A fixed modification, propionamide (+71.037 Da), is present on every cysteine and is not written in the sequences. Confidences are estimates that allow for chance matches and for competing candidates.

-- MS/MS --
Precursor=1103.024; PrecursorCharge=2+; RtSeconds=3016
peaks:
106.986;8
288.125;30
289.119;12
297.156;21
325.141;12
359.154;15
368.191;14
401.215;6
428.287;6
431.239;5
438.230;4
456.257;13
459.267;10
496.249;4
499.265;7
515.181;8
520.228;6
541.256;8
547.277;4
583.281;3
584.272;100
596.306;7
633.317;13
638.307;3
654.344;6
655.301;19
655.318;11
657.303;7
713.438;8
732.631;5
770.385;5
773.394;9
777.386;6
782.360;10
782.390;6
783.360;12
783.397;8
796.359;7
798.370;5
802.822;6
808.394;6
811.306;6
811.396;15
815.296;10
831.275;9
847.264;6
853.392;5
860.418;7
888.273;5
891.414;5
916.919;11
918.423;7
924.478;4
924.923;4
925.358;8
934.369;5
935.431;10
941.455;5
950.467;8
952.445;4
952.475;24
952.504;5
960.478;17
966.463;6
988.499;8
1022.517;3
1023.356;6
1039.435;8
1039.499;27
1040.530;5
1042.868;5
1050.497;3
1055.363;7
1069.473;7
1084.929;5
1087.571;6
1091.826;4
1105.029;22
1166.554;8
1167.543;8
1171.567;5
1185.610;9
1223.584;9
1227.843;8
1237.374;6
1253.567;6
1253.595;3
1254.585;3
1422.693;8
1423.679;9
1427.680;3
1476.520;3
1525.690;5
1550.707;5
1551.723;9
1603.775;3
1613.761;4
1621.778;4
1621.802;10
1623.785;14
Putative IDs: {"VASGPSPGEGISPQSAQAPQAPGD": "90%"}
Explained intensity: 35% | Bond coverage: 9 of 23 | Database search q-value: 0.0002 | From protein: Major vault protein (MVP, Q14764) | Position in protein: 862-885 | Organism: Homo sapiens | Measured neutral mass: 2204.033 Da | Order not shown by the fragments: V1-P7, G8-E9, G10-I11, Q14-A16, P19-Q20, A21-D24
Fragment assignments:
mz,ion
297.156,b(4)-H2O
359.154,y(4)
368.191,internal AQAP
541.256,internal PGEGIS
583.281,internal PQSAQA
584.272,y(6)
596.306,b(7)
655.301,y(7)
782.360,b(9)
783.360,y(8)
924.478,a(11)
952.475,b(11)
1039.499,b(12)
1069.473,y(11)
1166.554,y(12)
1253.567,y(13)
1422.693,b(16)
1423.679,y(15)
1603.775,b(18)-H2O
1621.778,b(18)

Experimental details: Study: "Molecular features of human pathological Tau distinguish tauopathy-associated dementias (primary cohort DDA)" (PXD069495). Material from Homo sapiens was analysed. Digestion of the proteins employed trypsin. Source instrument: timsTOF Pro.